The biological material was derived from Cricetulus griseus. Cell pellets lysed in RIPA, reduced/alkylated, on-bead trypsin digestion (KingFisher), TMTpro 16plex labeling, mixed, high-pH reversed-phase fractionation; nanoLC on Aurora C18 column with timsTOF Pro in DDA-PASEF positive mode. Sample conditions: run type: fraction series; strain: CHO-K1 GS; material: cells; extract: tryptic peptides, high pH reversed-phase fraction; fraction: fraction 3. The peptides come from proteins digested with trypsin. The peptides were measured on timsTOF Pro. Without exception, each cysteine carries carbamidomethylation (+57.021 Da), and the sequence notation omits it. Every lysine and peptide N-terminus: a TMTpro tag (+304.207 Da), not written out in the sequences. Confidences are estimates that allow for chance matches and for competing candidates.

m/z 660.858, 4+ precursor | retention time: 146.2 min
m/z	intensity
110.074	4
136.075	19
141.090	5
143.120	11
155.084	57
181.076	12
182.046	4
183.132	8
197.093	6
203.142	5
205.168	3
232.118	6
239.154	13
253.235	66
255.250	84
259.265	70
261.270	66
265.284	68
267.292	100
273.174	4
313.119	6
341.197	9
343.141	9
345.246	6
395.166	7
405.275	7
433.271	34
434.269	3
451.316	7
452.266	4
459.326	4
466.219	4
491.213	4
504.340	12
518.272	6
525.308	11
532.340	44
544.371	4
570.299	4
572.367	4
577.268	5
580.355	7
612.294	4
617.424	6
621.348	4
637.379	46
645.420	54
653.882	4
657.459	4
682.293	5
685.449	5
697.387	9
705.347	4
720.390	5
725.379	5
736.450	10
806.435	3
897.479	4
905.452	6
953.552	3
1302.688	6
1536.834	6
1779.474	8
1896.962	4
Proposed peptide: QVIPGLEQSLLDM(ox)CVGEK
Confidence: 90%
Modified residues: oxidation on M13 | Formula: C102[13C]14H196N24[15N]4O36S2 | Cleavages seen: 7 of 17 | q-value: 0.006 | Source protein: peptidylprolyl isomerase (Fkbp11, A0A9J7FAH4)
Peak assignments:
m/z 451.316: y1
m/z 580.355: y2
m/z 637.379: y3
m/z 736.450: y4
m/z 433.271: b1
m/z 532.340: b2
m/z 645.420: b3
m/z 405.275: a1
m/z 504.340: a2
m/z 617.424: a3
m/z 612.294: int PGLEQS